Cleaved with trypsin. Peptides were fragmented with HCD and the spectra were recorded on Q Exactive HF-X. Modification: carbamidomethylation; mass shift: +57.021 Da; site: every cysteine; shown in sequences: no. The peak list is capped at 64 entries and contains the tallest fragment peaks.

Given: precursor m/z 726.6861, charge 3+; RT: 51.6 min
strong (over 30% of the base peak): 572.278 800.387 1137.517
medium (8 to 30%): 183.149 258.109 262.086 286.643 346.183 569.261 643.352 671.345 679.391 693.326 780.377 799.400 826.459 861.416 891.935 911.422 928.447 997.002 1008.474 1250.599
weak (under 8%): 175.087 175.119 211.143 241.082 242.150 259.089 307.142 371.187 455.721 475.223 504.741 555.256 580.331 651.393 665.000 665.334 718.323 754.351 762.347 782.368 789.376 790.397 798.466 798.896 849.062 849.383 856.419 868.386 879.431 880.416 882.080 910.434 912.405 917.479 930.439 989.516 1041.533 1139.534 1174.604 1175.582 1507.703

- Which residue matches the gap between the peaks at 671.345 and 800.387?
  The residue mass of glutamate (E) is 129.043, which matches the gap of 129.042.

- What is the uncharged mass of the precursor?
  That works out to 2177.036 Da: (m/z − 1.00728) × 3.

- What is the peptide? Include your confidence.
  AAENHGISVEELQEVPEGNR
Match probability: 99%

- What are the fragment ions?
  - y1, 175.12
- int. LQ, 242.15
- int. QE, 258.11
- y5++, 286.64
- y3, 346.18
- y8-H2O++, 455.72
- y4, 475.22
- b10++, 504.74
- y5-NH3, 555.26
- b11++, 569.26
- y5, 572.28
- a7, 665.33
- y6, 671.35
- b7, 693.33
- b14++, 754.35
- b8-H2O, 762.35
- y7, 800.39
- b9-H2O, 861.42
- b9, 879.43
- y8-H2O, 910.43
- y8-NH3, 911.42
- y8, 928.45
- b10, 1008.47
- y9, 1041.53
- b11, 1137.52
- b12, 1250.60
- b14, 1507.70

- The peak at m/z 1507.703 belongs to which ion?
  m/z 1507.703 is due to b14, that is, the first 14 residues (AAENHGISVEELQE), charge 1+.

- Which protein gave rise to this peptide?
  PPM-type phosphatase domain-containing protein (Esi_0136_0048, D7FJS4), residues 401 to 420.